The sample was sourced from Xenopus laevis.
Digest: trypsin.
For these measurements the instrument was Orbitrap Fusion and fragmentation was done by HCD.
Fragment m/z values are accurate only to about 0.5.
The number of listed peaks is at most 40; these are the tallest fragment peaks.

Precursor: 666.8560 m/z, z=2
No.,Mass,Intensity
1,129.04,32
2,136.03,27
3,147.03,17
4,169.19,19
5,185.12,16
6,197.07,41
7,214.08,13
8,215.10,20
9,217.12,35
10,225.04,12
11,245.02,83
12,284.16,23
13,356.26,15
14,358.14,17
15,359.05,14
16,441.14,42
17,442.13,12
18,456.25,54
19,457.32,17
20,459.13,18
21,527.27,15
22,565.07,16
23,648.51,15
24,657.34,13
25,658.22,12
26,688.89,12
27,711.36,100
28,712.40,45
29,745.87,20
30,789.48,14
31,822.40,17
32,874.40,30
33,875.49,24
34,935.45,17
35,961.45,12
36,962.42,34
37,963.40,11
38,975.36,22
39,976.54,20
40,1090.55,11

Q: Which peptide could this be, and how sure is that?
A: DELTYPSAPVLK [99%]

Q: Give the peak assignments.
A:
129.04: y1-H2O
136.03: imm. Y
147.03: y1
217.12: a2
245.02: b2
356.26: y7 2+
358.14: b3
441.14: b4-H2O
442.13: b4-H2O 13C
456.25: y4
457.32: y4 13C
459.13: b4
527.27: y5
711.36: y7
712.40: y7 13C
874.40: y8
975.36: y9